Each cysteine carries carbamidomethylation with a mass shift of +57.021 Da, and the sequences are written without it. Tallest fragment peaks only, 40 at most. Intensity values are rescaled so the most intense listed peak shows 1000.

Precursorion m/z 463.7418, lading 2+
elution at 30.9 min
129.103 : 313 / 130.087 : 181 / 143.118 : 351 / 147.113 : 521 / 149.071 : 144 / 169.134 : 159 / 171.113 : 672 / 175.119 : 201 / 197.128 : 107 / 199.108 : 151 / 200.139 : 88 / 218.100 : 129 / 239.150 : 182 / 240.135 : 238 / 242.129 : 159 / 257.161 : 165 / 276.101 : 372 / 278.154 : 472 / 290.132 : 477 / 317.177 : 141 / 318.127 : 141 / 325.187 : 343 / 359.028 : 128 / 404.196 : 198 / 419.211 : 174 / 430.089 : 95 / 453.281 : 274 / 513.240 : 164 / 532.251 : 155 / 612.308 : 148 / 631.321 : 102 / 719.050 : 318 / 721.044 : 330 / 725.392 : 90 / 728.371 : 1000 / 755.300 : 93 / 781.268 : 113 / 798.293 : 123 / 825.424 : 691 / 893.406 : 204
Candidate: TPPVQKPC (prob. 99%)
Chemical formula: C40H67N11O12S
Precursor error: -0.1 ppm
Matched intensity: 44%
Cleavages seen: 6 of 7
Source protein: Uncharacterized protein (g.13461, A0A1B6FSX0)
Protein positions: 38-45
Neutral mass: 925.469 Da
Termini: one end was not made by the enzyme
Stretches of unproven order: P7-C8
Marked peaks:
129.103 : 313 = ? / 130.087 : 181 = ? / 143.118 : 351 = ? / 147.113 : 521 = ? / 149.071 : 144 = ? / 169.134 : 159 = ? / 171.113 : 672 = a2 / 175.119 : 201 = ? / 197.128 : 107 = ? / 199.108 : 151 = b2 / 200.139 : 88 = ? / 218.100 : 129 = ? / 239.150 : 182 = ? / 240.135 : 238 = ? / 242.129 : 159 = ? / 257.161 : 165 = ? / 276.101 : 372 = y2 / 278.154 : 472 = b3-18 / 290.132 : 477 = ? / 317.177 : 141 = ? / 318.127 : 141 = ? / 325.187 : 343 = PVQ internal / 359.028 : 128 = ? / 404.196 : 198 = y3 / 419.211 : 174 = ? / 430.089 : 95 = ? / 453.281 : 274 = PVQK internal / 513.240 : 164 = ? / 532.251 : 155 = y4 / 612.308 : 148 = ? / 631.321 : 102 = y5 / 719.050 : 318 = ? / 721.044 : 330 = ? / 725.392 : 90 = ? / 728.371 : 1000 = y6 / 755.300 : 93 = ? / 781.268 : 113 = ? / 798.293 : 123 = ? / 825.424 : 691 = y7 / 893.406 : 204 = ?

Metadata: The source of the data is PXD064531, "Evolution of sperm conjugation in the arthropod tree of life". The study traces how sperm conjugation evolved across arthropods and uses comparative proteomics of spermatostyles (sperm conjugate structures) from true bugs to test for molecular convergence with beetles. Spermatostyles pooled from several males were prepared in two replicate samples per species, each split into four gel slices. Experimental condition: organism: Cuerna striata; material: spermatostyles (pooled from several males); extract: SDS-PAGE gel slice, in-gel tryptic digest; fraction: gel slice 3. Digested with trypsin. Source instrument: Orbitrap Fusion Lumos.